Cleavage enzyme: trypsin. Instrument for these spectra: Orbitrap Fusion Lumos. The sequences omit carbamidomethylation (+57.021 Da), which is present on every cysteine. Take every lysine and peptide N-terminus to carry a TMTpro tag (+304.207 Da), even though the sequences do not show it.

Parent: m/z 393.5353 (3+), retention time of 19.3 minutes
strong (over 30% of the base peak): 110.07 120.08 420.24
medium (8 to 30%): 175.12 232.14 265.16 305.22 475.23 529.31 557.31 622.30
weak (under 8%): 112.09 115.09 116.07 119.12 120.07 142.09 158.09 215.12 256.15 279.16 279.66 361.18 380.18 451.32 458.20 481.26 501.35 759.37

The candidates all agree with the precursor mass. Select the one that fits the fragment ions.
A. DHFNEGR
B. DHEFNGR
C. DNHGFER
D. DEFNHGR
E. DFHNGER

Answer: A
Matches (b and y ions) = 9 for A, 7 for B, 3 for C, 4 for D and 5 for E.

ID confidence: secure, 99%
Peak labels:
  175.12 y1
  232.14 y2
  361.18 y3
  475.23 y4
  622.30 y5
  380.18 y6(2+)
  420.24 b1
  557.31 b2
  279.16 b2(2+)
  158.09 y1-NH3
  215.12 y2-NH3
  458.20 y4-NH3
  529.31 a2
  110.07 immonium H
  112.09 immonium R-NH3
  120.08 immonium F
  305.22 cleaved tag